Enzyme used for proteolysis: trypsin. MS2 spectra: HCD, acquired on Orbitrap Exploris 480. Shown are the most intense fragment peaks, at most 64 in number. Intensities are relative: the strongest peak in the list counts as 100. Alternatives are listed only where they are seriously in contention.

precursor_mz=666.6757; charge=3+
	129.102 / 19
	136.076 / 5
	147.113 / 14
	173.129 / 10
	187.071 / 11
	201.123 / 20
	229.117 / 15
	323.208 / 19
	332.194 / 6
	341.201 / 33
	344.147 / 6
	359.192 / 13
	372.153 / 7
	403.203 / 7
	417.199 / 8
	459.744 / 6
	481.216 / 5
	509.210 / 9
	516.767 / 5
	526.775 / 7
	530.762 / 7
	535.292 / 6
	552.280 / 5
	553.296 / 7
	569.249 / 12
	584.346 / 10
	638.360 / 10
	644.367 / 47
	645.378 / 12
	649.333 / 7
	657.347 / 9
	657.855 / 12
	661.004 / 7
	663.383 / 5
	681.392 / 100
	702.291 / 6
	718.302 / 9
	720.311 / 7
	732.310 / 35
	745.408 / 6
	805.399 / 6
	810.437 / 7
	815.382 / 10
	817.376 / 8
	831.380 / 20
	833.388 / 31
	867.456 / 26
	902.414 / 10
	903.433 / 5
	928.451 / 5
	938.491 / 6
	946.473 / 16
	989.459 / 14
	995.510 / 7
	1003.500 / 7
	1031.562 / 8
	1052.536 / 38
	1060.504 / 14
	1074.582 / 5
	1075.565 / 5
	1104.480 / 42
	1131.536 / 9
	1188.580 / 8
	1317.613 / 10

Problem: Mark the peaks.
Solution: 147.113 -> y1 +K, 359.192 -> y3 +PD, 584.346 -> y5 +PK, 681.392 -> y6 +P, 341.201 -> y6^2+, 810.437 -> y7 +E, 867.456 -> y8 +G, 938.491 -> y9 +A, 995.510 -> y10 +G, 1052.536 -> y11 +G, 526.775 -> y11^2+, 745.408 -> y15^2+, 372.153 -> b3 +ENQ, 509.210 -> b4 +H, 720.311 -> b6 +PN, 833.388 -> b7 +L, 417.199 -> b7^2+, 946.473 -> b8 +L, 1003.500 -> b9 +G, 1060.504 -> b10 +G, 530.762 -> b10^2+, 1131.536 -> b11 +A, 1188.580 -> b12 +G, 1317.613 -> b13 +E, 129.102 -> y1-18, 663.383 -> y6-18, 332.194 -> y6-18^2+, 702.291 -> b6-18, 815.382 -> b7-18, 928.451 -> b8-18, 481.216 -> a4, 805.399 -> a7, 661.004 -> parent-17^3+, 187.071 -> GE internal, 323.208 -> PPK internal

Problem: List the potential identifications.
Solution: ENQHPNLLGGAGEPPKPDK (high, 99%)

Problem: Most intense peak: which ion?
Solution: m/z 681.392 is identified as y6, representing the last 6 residues (PPKPDK), charge 1+.

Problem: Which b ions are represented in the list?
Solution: b3, b4, b6, b7, b8, b9, b10, b11, b12 and b13.

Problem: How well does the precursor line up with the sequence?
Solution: Expected m/z 666.6728; deviation +4.3 ppm.

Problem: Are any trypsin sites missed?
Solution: Missed cleavages: none.